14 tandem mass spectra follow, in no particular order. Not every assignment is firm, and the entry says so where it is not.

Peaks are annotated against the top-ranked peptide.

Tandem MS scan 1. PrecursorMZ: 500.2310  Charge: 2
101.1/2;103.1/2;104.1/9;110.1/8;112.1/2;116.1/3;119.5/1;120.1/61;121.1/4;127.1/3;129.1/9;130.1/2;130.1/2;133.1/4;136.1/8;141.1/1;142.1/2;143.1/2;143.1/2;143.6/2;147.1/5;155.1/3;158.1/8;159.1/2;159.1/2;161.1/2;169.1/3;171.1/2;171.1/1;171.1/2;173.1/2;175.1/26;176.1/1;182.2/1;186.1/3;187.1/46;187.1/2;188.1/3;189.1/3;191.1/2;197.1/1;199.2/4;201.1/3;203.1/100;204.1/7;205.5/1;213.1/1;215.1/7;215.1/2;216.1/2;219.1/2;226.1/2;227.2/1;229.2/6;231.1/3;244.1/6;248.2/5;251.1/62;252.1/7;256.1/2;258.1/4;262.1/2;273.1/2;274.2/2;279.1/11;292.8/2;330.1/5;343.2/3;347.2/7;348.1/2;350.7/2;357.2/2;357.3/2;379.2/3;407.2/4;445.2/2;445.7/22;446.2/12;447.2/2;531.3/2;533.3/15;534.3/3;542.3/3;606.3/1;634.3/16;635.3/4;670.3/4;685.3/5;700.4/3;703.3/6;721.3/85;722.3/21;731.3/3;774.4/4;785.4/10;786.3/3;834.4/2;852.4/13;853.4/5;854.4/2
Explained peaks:
y1 175.1
y2 262.1
y4 446.2
y5 533.3
y6 634.3
y7 721.3
b2 279.1
y1-NH3 158.1
y2-H2O 244.1
y7-H2O 703.3
a2 251.1
y4 13C 447.2
y5 13C 534.3
y6 13C 635.3
y7 13C 722.3
Possible peptides:
  T(ph)PSTSALSR, 98%
Intensity explained: 36%; Measured neutral mass: 998.447 Da; Order not shown by the fragments: T1-P2, A6-L7

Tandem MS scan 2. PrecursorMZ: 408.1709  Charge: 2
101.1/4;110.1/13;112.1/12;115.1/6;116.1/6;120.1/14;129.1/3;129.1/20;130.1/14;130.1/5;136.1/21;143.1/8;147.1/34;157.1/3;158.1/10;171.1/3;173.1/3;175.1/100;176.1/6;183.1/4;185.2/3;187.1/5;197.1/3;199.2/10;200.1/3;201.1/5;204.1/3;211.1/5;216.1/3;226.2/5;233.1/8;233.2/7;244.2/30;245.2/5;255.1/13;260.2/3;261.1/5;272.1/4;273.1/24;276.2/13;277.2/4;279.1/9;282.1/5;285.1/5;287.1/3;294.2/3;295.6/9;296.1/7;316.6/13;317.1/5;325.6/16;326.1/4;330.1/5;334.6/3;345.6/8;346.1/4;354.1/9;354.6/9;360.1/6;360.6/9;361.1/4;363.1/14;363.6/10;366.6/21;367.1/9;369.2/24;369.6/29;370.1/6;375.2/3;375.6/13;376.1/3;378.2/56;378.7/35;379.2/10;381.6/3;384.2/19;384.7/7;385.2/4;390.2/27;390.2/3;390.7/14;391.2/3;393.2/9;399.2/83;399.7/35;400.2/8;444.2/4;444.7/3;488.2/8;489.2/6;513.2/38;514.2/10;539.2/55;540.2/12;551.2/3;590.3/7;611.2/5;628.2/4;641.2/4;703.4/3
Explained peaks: no ion series assigned
Possible peptides: no reliable match
Measured neutral mass: 814.327 Da

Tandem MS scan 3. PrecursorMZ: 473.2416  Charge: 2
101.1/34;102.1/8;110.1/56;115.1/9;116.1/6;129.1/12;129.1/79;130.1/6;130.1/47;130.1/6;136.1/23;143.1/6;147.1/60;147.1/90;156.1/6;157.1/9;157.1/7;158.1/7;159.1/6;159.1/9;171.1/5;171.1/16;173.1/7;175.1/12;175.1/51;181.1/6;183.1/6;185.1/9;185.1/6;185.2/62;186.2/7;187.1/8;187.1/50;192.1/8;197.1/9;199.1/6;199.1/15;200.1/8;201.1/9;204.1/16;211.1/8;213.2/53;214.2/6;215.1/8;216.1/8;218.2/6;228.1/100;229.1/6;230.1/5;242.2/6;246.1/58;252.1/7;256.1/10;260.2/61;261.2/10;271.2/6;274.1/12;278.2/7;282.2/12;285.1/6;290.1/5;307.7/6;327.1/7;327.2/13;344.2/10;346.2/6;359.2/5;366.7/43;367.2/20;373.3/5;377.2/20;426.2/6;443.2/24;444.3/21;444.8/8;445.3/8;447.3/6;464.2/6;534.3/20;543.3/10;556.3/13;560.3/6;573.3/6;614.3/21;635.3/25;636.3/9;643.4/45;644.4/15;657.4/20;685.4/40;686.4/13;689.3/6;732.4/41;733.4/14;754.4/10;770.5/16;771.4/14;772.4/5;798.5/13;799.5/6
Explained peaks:
y1 147.1
y2 260.2
y5++ 359.2
b2 228.1
b5 685.4
y1-H2O 129.1
y2-H2O 242.2
b2-NH3 211.1
a1 101.1
a3 443.2
b5 13C 686.4
Possible peptides:
  QVY(ph)VN(deam)IK via the M+1 peak, 50%
  QVY(ph)VNIK via the M+2 peak, 35%
Measured neutral mass: 944.469 Da (M+1 peak)

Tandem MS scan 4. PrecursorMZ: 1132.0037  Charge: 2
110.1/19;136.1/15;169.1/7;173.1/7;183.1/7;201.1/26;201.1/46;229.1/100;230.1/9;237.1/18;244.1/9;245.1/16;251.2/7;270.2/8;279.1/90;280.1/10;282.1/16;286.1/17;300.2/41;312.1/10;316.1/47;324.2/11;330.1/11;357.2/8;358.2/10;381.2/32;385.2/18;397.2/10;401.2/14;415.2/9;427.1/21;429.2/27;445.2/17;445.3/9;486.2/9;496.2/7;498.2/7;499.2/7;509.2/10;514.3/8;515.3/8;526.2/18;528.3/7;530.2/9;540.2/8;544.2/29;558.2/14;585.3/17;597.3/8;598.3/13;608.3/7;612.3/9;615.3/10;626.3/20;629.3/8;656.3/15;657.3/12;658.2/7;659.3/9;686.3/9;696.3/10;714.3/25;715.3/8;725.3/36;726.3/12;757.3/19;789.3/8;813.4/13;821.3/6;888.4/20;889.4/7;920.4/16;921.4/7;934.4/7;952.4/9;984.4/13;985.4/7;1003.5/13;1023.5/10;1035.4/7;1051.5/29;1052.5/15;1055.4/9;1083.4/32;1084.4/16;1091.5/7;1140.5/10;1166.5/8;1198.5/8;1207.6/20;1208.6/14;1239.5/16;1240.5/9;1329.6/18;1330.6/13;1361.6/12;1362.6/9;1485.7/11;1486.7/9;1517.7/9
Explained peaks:
y2 229.1
y3 286.1
y4 415.2
y5 486.2
y6 615.3
y7 714.3
y9 1051.5
y9++ 526.2
y10 1207.6
y4-H2O 397.2
y7-H2O 696.3
y12++ or b6-H2O 725.3
precursor-H3PO4++ 1083.4
y9 13C 1052.5
y10 13C 1208.6
Possible peptides:
  AT(ph)FDVEAQ(deam)IRRT(ph)VEAEGIP, 45%
  AT(ph)FDVEAQIRRT(ph)VEAEGIP via the M+1 peak, 40%
Measured neutral mass: 2261.993 Da

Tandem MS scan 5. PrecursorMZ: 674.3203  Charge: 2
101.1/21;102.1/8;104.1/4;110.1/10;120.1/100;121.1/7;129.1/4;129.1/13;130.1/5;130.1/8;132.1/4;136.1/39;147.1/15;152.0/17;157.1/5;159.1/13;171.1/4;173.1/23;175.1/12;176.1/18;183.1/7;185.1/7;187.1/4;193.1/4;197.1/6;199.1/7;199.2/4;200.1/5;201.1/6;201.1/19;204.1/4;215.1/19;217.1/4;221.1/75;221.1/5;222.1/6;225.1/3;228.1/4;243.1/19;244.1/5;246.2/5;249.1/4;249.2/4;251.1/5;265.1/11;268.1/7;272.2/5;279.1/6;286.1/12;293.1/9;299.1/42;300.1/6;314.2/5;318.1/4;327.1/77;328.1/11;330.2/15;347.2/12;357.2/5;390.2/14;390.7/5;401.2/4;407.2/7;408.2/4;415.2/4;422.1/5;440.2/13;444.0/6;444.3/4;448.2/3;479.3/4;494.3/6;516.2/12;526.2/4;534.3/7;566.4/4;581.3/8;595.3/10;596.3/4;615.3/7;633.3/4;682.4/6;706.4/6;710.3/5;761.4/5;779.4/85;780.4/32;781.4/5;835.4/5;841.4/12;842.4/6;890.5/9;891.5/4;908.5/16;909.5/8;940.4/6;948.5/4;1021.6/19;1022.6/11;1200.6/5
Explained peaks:
y1 175.1
y3 390.2
y7 908.5
y8 1021.6
b2 199.1
b3 327.1
b4 440.2
y1-H2O 157.1
y6-NH3 710.3
y7-H2O 890.5
b4-H2O 422.1
b8-H2O 940.4
a2 171.1
a3 299.1
immonium H 110.1
y7 13C 909.5
y8 13C 1022.6
Possible peptides:
  TPQLT(ph)SIHQSR, 60%
  TPQLTS(ph)IHQSR, 35%
Measured neutral mass: 1346.626 Da

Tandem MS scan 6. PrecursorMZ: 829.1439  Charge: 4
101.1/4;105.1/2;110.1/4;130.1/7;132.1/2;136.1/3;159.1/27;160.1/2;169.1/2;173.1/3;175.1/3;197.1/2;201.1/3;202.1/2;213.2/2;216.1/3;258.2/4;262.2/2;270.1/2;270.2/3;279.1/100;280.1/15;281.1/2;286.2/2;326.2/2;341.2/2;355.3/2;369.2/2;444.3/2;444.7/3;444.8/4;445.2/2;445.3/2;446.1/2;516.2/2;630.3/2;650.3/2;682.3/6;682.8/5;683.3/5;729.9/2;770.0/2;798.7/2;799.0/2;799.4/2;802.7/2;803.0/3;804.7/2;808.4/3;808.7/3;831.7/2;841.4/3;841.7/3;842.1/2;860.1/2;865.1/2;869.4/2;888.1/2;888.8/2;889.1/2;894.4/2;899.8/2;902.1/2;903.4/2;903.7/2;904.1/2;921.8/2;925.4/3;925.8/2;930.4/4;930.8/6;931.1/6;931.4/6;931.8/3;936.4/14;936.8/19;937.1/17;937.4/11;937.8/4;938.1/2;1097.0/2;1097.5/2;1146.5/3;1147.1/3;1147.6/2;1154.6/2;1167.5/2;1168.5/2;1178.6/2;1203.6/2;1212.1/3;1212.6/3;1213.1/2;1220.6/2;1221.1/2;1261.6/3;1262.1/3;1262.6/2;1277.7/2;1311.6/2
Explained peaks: no ion series assigned
Possible peptides: unassigned
Measured neutral mass: 3312.546 Da

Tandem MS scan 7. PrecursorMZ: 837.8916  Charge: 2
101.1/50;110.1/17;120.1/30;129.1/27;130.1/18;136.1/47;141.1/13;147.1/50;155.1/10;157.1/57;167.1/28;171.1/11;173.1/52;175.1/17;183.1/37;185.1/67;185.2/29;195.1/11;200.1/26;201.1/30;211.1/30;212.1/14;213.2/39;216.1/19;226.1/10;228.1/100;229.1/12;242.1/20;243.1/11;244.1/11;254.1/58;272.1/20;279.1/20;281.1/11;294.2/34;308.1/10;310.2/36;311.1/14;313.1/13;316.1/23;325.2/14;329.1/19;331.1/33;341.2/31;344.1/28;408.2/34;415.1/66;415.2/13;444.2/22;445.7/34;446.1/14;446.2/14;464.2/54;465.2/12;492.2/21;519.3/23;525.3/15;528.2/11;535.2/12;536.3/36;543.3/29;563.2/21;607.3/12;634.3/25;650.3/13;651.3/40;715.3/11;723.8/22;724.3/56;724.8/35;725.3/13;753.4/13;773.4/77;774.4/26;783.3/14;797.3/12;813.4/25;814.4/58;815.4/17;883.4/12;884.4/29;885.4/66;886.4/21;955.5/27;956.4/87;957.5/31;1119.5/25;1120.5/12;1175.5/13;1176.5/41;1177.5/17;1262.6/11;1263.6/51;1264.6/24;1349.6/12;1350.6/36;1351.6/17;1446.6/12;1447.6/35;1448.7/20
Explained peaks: no ion series assigned
Possible peptides: no confident match
Measured neutral mass: 1673.769 Da

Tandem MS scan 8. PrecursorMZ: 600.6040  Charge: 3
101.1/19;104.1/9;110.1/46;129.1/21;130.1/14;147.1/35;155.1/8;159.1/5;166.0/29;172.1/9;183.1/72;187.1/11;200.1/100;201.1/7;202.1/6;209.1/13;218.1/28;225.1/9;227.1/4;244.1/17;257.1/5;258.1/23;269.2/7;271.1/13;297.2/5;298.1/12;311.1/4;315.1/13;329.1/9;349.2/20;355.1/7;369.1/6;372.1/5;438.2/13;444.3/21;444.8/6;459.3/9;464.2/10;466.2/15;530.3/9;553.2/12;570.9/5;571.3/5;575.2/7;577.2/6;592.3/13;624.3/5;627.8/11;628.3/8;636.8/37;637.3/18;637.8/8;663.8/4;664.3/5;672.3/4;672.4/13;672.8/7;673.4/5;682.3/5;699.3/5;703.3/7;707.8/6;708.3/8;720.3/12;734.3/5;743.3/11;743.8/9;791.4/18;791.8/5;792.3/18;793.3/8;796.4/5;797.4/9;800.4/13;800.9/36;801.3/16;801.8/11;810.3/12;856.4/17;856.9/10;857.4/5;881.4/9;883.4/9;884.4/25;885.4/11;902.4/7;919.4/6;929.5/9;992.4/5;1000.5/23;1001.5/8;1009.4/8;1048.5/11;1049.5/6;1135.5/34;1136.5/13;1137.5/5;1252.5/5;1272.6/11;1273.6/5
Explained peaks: no ion series assigned
Possible peptides: no reliable match
Measured neutral mass: 1798.790 Da

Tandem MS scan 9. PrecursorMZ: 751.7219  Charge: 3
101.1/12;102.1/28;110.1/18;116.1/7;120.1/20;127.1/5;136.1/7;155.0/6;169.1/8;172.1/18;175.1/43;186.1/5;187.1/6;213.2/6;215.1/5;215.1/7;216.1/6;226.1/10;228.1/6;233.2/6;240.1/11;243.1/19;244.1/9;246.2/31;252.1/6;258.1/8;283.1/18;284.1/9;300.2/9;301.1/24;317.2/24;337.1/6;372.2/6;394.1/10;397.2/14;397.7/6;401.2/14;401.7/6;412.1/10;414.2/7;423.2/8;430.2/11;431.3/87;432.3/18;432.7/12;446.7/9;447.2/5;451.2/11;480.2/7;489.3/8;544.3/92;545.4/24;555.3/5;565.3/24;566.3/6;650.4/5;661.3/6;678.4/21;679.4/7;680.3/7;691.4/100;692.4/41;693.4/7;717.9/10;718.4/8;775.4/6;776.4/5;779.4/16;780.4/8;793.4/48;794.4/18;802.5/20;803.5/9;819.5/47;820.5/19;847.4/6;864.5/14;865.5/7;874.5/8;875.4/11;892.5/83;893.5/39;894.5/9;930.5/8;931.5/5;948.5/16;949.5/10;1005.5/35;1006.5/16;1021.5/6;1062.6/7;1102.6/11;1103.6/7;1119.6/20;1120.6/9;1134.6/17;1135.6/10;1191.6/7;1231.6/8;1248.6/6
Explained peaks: no ion series assigned
Possible peptides: none found
Measured neutral mass: 2252.144 Da

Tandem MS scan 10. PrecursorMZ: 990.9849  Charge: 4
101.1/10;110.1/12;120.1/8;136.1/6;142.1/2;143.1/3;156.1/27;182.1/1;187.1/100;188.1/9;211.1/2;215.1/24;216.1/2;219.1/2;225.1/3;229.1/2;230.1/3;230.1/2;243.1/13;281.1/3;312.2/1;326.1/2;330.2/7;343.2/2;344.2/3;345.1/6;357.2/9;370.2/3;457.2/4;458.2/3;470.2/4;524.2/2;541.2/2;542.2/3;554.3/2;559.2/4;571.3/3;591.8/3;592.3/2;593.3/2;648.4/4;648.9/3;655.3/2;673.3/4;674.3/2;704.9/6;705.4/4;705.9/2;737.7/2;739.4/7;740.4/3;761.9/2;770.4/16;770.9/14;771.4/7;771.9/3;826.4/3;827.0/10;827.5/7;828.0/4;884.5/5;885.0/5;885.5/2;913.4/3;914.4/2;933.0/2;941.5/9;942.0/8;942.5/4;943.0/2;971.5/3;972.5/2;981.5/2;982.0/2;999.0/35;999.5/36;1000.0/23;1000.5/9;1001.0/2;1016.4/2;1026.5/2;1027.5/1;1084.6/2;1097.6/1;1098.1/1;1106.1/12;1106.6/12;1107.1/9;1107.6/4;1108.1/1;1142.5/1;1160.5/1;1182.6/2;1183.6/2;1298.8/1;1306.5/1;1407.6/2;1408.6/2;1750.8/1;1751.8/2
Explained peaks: no ion series assigned
Possible peptides: not identified
Measured neutral mass: 3959.910 Da

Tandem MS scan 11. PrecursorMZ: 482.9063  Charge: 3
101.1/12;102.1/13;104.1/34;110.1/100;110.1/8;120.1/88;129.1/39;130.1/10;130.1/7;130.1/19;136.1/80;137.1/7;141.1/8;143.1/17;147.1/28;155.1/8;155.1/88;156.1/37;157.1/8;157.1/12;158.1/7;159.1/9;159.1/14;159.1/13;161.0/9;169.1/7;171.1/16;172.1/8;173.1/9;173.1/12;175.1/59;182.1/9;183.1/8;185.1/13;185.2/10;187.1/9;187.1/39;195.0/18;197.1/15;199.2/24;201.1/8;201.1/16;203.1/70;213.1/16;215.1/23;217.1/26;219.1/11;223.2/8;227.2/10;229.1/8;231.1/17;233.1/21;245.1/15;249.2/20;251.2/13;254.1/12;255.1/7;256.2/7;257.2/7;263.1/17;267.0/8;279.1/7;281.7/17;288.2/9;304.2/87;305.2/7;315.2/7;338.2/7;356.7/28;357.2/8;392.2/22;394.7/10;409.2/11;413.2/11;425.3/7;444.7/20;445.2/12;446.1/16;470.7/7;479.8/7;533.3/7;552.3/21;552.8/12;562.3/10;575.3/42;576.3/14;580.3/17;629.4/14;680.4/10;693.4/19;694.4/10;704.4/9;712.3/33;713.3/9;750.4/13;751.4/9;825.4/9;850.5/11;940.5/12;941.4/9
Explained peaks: no ion series assigned
Possible peptides: unassigned
Measured neutral mass: 1445.697 Da

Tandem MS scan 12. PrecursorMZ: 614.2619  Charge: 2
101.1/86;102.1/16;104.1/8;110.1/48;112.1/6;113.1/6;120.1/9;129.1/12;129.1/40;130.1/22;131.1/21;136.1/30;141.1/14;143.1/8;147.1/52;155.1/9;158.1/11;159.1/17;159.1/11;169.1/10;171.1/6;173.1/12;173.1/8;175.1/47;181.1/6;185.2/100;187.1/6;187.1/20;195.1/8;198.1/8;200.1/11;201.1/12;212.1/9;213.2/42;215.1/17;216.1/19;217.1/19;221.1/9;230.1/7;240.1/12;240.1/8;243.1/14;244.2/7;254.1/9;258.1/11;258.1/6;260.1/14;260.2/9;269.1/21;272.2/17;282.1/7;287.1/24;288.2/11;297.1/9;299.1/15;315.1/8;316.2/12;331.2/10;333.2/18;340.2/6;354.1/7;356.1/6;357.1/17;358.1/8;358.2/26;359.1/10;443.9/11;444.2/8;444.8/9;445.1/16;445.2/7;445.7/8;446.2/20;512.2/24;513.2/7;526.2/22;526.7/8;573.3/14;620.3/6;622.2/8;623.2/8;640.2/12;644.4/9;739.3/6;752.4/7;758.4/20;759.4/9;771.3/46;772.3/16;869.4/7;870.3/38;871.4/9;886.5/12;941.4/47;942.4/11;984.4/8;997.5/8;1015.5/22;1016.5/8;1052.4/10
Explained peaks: no ion series assigned
Possible peptides: none found
Measured neutral mass: 1226.509 Da

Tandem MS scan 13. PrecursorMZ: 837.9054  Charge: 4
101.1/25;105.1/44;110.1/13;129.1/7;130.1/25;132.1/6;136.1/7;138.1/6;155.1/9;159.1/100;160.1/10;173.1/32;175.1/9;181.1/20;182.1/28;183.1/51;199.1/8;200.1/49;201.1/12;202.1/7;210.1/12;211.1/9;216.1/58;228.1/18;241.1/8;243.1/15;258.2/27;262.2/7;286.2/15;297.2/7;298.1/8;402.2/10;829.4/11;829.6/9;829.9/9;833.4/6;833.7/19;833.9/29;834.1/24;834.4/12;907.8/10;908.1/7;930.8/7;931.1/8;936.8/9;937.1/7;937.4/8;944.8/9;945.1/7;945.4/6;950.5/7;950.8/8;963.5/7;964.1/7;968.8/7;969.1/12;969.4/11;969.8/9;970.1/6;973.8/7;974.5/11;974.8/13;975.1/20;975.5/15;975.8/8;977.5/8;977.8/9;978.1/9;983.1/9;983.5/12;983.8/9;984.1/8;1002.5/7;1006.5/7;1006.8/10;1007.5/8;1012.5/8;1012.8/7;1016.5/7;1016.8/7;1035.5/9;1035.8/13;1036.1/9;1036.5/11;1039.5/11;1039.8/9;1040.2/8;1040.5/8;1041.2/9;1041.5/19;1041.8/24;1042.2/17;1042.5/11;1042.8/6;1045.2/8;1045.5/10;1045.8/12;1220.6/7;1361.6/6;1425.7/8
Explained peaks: no ion series assigned
Possible peptides: no confident match
Measured neutral mass: 3347.592 Da

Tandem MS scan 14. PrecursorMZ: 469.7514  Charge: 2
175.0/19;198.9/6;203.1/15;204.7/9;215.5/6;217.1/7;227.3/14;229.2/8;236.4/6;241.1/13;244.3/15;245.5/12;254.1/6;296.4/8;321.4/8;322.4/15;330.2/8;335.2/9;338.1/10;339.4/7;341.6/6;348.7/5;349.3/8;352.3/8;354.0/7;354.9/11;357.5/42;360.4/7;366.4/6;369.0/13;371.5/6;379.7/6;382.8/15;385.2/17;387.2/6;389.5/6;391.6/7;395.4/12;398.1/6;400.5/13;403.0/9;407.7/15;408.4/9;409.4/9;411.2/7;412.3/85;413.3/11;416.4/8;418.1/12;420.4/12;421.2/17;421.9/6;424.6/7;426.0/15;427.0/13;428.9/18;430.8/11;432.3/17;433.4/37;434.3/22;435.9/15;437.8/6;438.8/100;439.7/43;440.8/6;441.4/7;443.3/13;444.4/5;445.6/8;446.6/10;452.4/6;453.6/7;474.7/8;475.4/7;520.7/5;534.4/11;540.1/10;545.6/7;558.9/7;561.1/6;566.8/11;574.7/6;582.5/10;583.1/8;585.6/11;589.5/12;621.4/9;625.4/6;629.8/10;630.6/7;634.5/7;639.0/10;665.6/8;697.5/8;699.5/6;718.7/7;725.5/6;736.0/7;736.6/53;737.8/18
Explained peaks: no ion series assigned
Possible peptides: not identified
Measured neutral mass: 937.488 Da

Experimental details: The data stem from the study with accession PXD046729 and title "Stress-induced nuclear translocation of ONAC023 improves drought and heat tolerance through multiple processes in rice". The sample analysed here came from Oryza sativa. The study asks how the rice NAC transcription factor ONAC023 is moved into the nucleus under drought and heat stress. Anti-FLAG immunoprecipitation followed by mass spectrometry was done on seedlings of a line overexpressing FLAG-tagged ONAC023 and on wild-type seedlings, after drought or heat stress, in two repeats, to find interacting proteins. Instrument for these spectra: LTQ Orbitrap Velos. Expect fragment mass errors of up to 0.5 m/z.